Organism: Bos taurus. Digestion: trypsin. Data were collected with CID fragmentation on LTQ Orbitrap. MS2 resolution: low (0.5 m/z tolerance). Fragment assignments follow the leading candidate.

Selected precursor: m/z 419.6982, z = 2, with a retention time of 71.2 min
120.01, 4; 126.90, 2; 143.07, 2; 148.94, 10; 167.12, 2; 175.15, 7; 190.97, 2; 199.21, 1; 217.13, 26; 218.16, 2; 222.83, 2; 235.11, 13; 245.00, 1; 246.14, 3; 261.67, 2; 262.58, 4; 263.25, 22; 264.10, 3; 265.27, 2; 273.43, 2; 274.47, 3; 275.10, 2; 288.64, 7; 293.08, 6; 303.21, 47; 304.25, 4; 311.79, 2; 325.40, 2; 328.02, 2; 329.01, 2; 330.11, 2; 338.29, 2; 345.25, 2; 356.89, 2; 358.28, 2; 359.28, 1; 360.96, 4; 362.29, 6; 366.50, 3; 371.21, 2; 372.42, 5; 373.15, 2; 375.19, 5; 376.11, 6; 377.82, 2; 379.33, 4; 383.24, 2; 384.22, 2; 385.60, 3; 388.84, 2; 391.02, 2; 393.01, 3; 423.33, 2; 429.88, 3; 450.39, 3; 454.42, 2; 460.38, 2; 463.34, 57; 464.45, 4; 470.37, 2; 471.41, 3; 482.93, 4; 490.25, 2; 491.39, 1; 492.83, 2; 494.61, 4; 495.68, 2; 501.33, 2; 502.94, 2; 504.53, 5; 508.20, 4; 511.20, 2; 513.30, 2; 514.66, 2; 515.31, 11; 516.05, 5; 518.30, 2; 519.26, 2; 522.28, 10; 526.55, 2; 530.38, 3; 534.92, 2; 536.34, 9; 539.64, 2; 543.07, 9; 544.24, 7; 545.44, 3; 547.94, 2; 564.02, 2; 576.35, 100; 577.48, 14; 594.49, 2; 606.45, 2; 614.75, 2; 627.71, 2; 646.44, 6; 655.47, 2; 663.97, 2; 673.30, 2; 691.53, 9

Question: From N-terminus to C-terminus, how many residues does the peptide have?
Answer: 7 residues long.

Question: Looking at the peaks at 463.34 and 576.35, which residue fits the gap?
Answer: The distance between the peaks is 113.01, which fits the residue mass of leucine or isoleucine (L/I), 113.08.

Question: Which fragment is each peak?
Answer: 175.15 y1 +R | 246.14 y2 +A | 303.21 y3 +G | 463.34 y4 +C(+57.02) | 576.35 y5 +L | 691.53 y6 +D | 263.25 b2 +FD | 536.34 b4 +LC(+57.02) | 646.44 b6-H2O | 235.11 a2 | 464.45 y4 isotope | 577.48 y5 isotope

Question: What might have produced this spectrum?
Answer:
1. FDLC(+57.02)GAR 99%